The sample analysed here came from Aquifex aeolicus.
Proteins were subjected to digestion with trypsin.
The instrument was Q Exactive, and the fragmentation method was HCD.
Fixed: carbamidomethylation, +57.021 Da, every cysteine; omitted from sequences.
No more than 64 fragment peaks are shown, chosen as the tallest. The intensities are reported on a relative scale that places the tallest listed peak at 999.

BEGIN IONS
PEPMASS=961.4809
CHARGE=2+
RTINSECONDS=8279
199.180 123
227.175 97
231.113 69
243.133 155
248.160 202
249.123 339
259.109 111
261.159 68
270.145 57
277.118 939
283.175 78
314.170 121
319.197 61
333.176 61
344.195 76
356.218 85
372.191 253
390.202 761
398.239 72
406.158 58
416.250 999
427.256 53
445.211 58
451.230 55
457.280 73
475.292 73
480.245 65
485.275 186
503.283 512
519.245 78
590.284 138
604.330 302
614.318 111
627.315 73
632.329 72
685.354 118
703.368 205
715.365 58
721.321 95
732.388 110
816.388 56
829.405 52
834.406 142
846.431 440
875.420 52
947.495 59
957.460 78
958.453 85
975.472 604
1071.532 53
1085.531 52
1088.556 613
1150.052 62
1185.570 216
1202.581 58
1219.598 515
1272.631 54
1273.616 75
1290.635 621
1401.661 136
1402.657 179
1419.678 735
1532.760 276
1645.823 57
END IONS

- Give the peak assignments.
  248.160 y2, 319.197 y3, 416.250 y4, 604.330 y6, 732.388 y7, 846.431 y8, 975.472 y9, 1088.556 y10, 1219.598 y11, 1290.635 y12, 1532.760 y14, 277.118 b2, 390.202 b3, 503.283 b4, 632.329 b5, 703.368 b6, 834.406 b7, 947.495 b8, 1419.678 b12, 398.239 y4-H2O, 715.365 y7-NH3, 829.405 y8-NH3, 957.460 y9-H2O, 958.453 y9-NH3, 1071.532 y10-NH3, 1202.581 y11-NH3, 1272.631 y12-H2O, 1273.616 y12-NH3, 259.109 b2-H2O, 372.191 b3-H2O, 485.275 b4-H2O, 614.318 b5-H2O, 685.354 b6-H2O, 816.388 b7-H2O, 1401.661 b12-H2O, 1402.657 b12-NH3, 249.123 a2, 475.292 a4, 199.180 LI-CO internal, 227.175 LI internal, 243.133 IE internal, 261.159 FL internal, 270.145 PAT internal, 314.170 IEA internal, 356.218 LIE internal, 427.256 LIEA internal, 445.211 IEAM internal

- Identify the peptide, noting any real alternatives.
  EFLIEAMLENQTSPATK
P(correct): 0.99

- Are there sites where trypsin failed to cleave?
  No site was missed.

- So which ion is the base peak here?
  At m/z 416.250 the ion is y4, which denotes the last 4 residues (PATK), charge 1+.

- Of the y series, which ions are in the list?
  y2, y3, y4, y6, y7, y8, y9, y10, y11, y12 and y14.

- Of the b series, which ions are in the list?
  b2, b3, b4, b5, b6, b7, b8 and b12.